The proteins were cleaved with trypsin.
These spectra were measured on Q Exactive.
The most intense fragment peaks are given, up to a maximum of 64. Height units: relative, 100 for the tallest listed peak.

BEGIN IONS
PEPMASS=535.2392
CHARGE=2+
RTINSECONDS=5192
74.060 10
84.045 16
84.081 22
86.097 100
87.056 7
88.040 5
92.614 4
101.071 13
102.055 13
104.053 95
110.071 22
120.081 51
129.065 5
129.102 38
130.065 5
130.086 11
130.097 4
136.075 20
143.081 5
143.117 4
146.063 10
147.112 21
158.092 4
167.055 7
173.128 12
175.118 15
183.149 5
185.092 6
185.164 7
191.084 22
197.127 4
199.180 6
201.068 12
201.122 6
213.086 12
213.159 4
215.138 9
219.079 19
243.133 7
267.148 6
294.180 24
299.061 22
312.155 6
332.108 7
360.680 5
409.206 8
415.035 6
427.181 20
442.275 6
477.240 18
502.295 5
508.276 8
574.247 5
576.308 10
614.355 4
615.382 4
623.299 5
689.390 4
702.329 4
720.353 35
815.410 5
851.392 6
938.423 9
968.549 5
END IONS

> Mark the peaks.
84.081 is imm(K-NH3) | 88.040 is imm(D) | 104.053 is imm(M) | 120.081 is imm(F) | 129.102 is y1-H2O+ | 130.086 is y1-NH3+ | 147.112 is y1+ | 191.084 is a2+ | 201.068 is b2-H2O+ | 219.079 is b2+ | 294.180 is y2+ | 312.155 is y5++ | 332.108 is b3-H2O+ | 360.680 is y6++ | 409.206 is y3+ | 427.181 is internal PDVD | 508.276 is y4+ | 574.247 is internal PDVDF | 623.299 is y5+ | 720.353 is y6+ | 851.392 is y7+ | 938.423 is y8+

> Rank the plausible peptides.
MSMPDVDFK, almost certain

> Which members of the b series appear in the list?
b2.

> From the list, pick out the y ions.
y1, y2, y3, y4, y5, y6, y7 and y8.

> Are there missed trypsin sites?
No, none.

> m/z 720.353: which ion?
That peak, m/z 720.353, is y6+: the last 6 residues (PDVDFK), charge 1+.